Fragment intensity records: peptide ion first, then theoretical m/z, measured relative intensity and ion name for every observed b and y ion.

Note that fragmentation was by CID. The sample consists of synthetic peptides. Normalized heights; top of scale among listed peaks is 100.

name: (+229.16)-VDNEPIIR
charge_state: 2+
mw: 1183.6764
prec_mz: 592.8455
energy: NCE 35
m_z: [175.119, 329.239, 444.266, 498.340, 558.308, 627.382, 687.351, 741.425, 856.452, 897.488, 1010.572]
rel_int: [4.00, 10.00, 93.99, 54.00, 5.00, 2.00, 39.99, 100.00, 26.00, 13.00, 12.00]
label: ["y(1)", "b(1)", "b(2)", "y(4)", "b(3)", "y(5)", "b(4)", "y(6)", "y(7)", "b(6)", "b(7)"]

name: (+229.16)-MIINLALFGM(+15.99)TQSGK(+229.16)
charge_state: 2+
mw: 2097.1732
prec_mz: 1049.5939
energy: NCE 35
m_z: [361.211, 376.276, 433.297, 474.295, 520.329, 587.379, 642.845, 648.388, 701.422, 749.435, 812.950, 814.506, 869.492, 885.543, 896.471, 953.492, 998.627, 1100.561, 1145.695, 1202.717, 1213.645, 1284.682, 1349.752, 1397.766, 1450.800, 1511.809, 1578.859, 1624.893, 1665.891, 1722.912, 1737.977]
rel_int: [15.00, 9.00, 10.00, 30.00, 20.00, 32.01, 2.00, 12.00, 42.99, 26.00, 1.00, 68.02, 1.00, 89.99, 11.00, 72.02, 100.00, 58.98, 81.01, 20.00, 40.99, 48.00, 10.00, 16.00, 7.00, 29.00, 7.00, 22.00, 5.00, 4.00, 5.00]
label: ["b(1)", "y(1)", "y(2)", "b(2)", "y(3)", "b(3)", "y(10)^2", "y(4)", "b(4)", "y(5)", "y(13)^2", "b(5)", "y(14)^2", "b(6)", "y(6)", "y(7)", "b(7)", "y(8)", "b(8)", "b(9)", "y(9)", "y(10)", "b(10)", "y(11)", "b(11)", "y(12)", "b(12)", "y(13)", "b(13)", "b(14)", "y(14)"]

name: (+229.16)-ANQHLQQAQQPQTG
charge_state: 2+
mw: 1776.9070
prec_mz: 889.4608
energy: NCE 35
m_z: [305.146, 402.198, 415.250, 525.288, 530.257, 543.309, 560.807, 624.836, 658.315, 680.368, 688.865, 729.353, 737.392, 739.361, 793.452, 801.421, 851.945, 857.411, 921.510, 985.470, 1049.569, 1098.554, 1120.606, 1235.613, 1248.665, 1376.723]
rel_int: [1.00, 34.01, 1.00, 6.00, 6.00, 4.00, 8.00, 17.00, 3.00, 22.00, 73.00, 4.00, 4.00, 1.00, 21.00, 36.01, 22.00, 5.00, 17.00, 4.00, 16.00, 2.00, 20.00, 3.00, 32.01, 100.00]
label: ["y(3)", "y(4)", "b(2)", "b(7)^2", "y(5)", "b(3)", "b(8)^2", "b(9)^2", "y(6)", "b(4)", "b(10)^2", "y(7)", "b(11)^2", "y(13)^2", "b(5)", "b(12)^2", "b(13)^2", "y(8)", "b(6)", "y(9)", "b(7)", "y(10)", "b(8)", "y(11)", "b(9)", "b(10)"]

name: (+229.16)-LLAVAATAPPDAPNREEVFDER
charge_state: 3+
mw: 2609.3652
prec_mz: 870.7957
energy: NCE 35
m_z: [304.162, 343.254, 456.338, 527.375, 626.444, 665.325, 681.326, 697.481, 738.839, 768.518, 787.366, 794.368, 835.892, 844.488, 921.935, 923.411, 940.603, 957.453, 992.972, 1023.065, 1079.512, 1134.708, 1218.634, 1249.735, 1361.644]
rel_int: [73.31, 20.00, 26.67, 46.66, 46.66, 16.66, 6.67, 43.33, 3.33, 46.66, 3.33, 10.00, 33.32, 10.00, 10.00, 100.00, 36.66, 13.33, 16.66, 6.67, 13.33, 43.33, 26.67, 36.66, 6.67]
label: ["y(2)", "b(1)", "b(2)", "b(3)", "b(4)", "y(5)", "y(11)^2", "b(5)", "y(12)^2", "b(6)", "y(13)^2", "y(6)", "y(14)^2", "b(15)^2", "y(16)^2", "y(7)", "b(8)", "y(17)^2", "y(18)^2", "b(18)^2", "y(8)", "b(10)", "b(21)^2", "b(11)", "y(11)"]

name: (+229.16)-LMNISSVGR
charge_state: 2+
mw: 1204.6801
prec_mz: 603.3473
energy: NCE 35
m_z: [175.119, 232.140, 331.209, 343.254, 418.241, 432.224, 474.295, 505.273, 588.338, 618.357, 701.422, 732.400, 788.454, 863.440, 875.486, 974.554, 1031.576]
rel_int: [6.00, 3.00, 5.00, 52.98, 11.00, 2.00, 28.00, 35.01, 83.98, 24.00, 39.99, 38.99, 32.01, 100.00, 40.99, 25.00, 35.01]
label: ["y(1)", "y(2)", "y(3)", "b(1)", "y(4)", "y(8)^2", "b(2)", "y(5)", "b(3)", "y(6)", "b(4)", "y(7)", "b(5)", "y(8)", "b(6)", "b(7)", "b(8)"]

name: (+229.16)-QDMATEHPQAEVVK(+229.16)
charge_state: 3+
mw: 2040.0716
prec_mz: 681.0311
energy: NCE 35
m_z: [358.229, 376.276, 473.256, 475.344, 500.305, 521.745, 568.835, 570.271, 574.413, 604.296, 633.356, 634.301, 669.819, 675.333, 703.455, 719.399, 734.340, 774.492, 776.381, 783.875, 784.919, 833.409, 842.432, 902.551, 905.424, 999.604, 1042.483]
rel_int: [5.00, 45.00, 27.49, 64.99, 89.99, 39.99, 17.50, 12.50, 42.50, 10.00, 5.00, 39.99, 39.99, 7.50, 39.99, 5.00, 50.00, 72.51, 15.00, 42.50, 27.49, 25.00, 5.00, 15.00, 64.99, 60.01, 100.00]
label: ["b(1)", "y(1)", "b(2)", "y(2)", "y(7)^2", "b(7)^2", "y(8)^2", "b(8)^2", "y(3)", "b(3)", "y(9)^2", "b(9)^2", "b(10)^2", "b(4)", "y(4)", "y(11)^2", "b(11)^2", "y(5)", "b(5)", "b(12)^2", "y(12)^2", "b(13)^2", "y(13)^2", "y(6)", "b(6)", "y(7)", "b(7)"]

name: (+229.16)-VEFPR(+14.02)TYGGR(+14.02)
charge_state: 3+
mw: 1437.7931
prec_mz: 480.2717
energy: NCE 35
m_z: [189.135, 233.624, 246.156, 284.148, 303.178, 329.239, 369.206, 417.733, 436.763, 458.281, 466.241, 487.287, 491.267, 555.788, 567.289, 568.819, 597.329, 605.350, 625.840, 702.402]
rel_int: [7.00, 2.00, 3.00, 2.00, 24.00, 13.00, 2.00, 20.00, 24.00, 89.99, 52.00, 2.00, 93.02, 30.00, 58.98, 22.00, 22.00, 100.00, 58.01, 5.00]
label: ["y(1)", "y(4)^2", "y(2)", "y(5)^2", "y(3)", "b(1)", "y(6)^2", "y(7)^2", "b(5)^2", "b(2)", "y(4)", "b(6)^2", "y(8)^2", "y(9)^2", "y(5)", "b(7)^2", "b(8)^2", "b(3)", "b(9)^2", "b(4)"]

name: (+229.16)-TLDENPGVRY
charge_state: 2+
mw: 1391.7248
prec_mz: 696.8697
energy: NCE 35
m_z: [331.218, 338.182, 444.302, 494.272, 559.329, 591.325, 606.333, 705.368, 802.414, 834.410, 899.467, 949.437, 956.489, 1055.557, 1062.521]
rel_int: [7.00, 1.00, 6.00, 1.00, 100.00, 18.01, 27.00, 27.00, 37.99, 91.02, 2.00, 9.00, 9.00, 8.00, 12.00]
label: ["b(1)", "y(2)", "b(2)", "y(4)", "b(3)", "y(5)", "b(9)^2", "y(6)", "b(5)", "y(7)", "b(6)", "y(8)", "b(7)", "b(8)", "y(9)"]

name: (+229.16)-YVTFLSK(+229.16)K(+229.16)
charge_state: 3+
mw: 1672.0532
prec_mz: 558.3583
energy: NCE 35
m_z: [367.270, 376.276, 393.234, 410.786, 467.328, 492.302, 540.863, 591.387, 593.350, 640.921, 649.400, 733.534, 740.418, 820.566, 853.502, 933.650, 940.534, 1181.766]
rel_int: [7.00, 26.00, 32.01, 28.00, 12.00, 22.00, 18.01, 66.99, 15.00, 100.00, 20.00, 1.00, 9.00, 9.00, 10.00, 4.00, 4.00, 2.00]
label: ["y(2)^2", "y(1)", "b(1)", "y(3)^2", "y(4)^2", "b(2)", "y(5)^2", "y(6)^2", "b(3)", "y(7)^2", "b(7)^2", "y(2)", "b(4)", "y(3)", "b(5)", "y(4)", "b(6)", "y(6)"]

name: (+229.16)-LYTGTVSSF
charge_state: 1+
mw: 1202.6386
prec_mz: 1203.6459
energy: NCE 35
m_z: [343.254, 506.318, 607.365, 664.387, 698.336, 765.434, 861.399, 864.503, 951.535, 1038.567]
rel_int: [6.00, 30.00, 27.00, 24.00, 1.00, 87.01, 6.00, 100.00, 70.02, 37.99]
label: ["b(1)", "b(2)", "b(3)", "b(4)", "y(7)", "b(5)", "y(8)", "b(6)", "b(7)", "b(8)"]

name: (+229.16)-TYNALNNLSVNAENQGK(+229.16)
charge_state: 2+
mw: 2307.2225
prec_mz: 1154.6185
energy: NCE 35
m_z: [331.218, 376.276, 433.297, 494.281, 561.356, 608.324, 675.399, 679.361, 792.445, 804.441, 875.478, 906.488, 907.982, 989.521, 1020.531, 1088.590, 1133.615, 1175.622, 1220.647, 1288.706, 1319.716, 1402.749, 1433.759, 1504.796, 1516.792, 1629.876, 1633.838, 1700.913, 1747.881, 1814.956, 1875.940, 1932.961, 1978.019]
rel_int: [3.00, 5.00, 20.00, 15.00, 13.00, 40.99, 42.99, 48.00, 50.98, 25.00, 37.99, 46.00, 1.00, 100.00, 50.98, 41.99, 66.99, 83.01, 39.99, 37.01, 39.99, 40.99, 26.00, 16.00, 64.99, 24.00, 30.00, 18.01, 11.00, 18.01, 14.00, 9.00, 7.00]
label: ["b(1)", "y(1)", "y(2)", "b(2)", "y(3)", "b(3)", "y(4)", "b(4)", "b(5)", "y(5)", "y(6)", "b(6)", "y(15)^2", "y(7)", "b(7)", "y(8)", "b(8)", "y(9)", "b(9)", "y(10)", "b(10)", "y(11)", "b(11)", "b(12)", "y(12)", "y(13)", "b(13)", "y(14)", "b(14)", "y(15)", "b(15)", "b(16)", "y(16)"]

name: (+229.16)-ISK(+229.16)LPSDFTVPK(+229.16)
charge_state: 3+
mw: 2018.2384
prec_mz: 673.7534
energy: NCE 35
m_z: [343.254, 376.276, 394.276, 450.818, 473.328, 542.860, 572.397, 600.374, 724.432, 773.966, 795.487, 820.513, 822.492, 839.003, 900.628, 935.540, 1119.625, 1546.925]
rel_int: [2.00, 3.00, 7.00, 13.00, 41.99, 4.00, 5.00, 100.00, 13.00, 14.00, 1.00, 23.00, 2.00, 4.00, 2.00, 1.00, 5.00, 2.00]
label: ["b(1)", "y(1)", "b(3)^2", "b(4)^2", "y(2)", "b(6)^2", "y(3)", "b(7)^2", "b(9)^2", "b(10)^2", "y(10)^2", "y(5)", "b(11)^2", "y(11)^2", "b(4)", "y(6)", "y(8)", "b(10)"]

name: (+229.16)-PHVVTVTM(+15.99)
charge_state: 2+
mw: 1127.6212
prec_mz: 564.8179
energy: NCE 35
m_z: [166.053, 267.101, 331.713, 366.169, 382.237, 401.710, 431.771, 464.282, 467.217, 482.295, 662.419, 665.354, 763.466, 862.535, 963.582]
rel_int: [16.94, 77.98, 3.39, 15.26, 13.56, 1.70, 10.17, 16.94, 25.42, 100.00, 49.15, 3.39, 30.52, 83.06, 44.07]
label: ["y(1)", "y(2)", "b(4)^2", "y(3)", "b(5)^2", "y(7)^2", "b(6)^2", "b(2)", "y(4)", "b(7)^2", "b(4)", "y(6)", "b(5)", "b(6)", "b(7)"]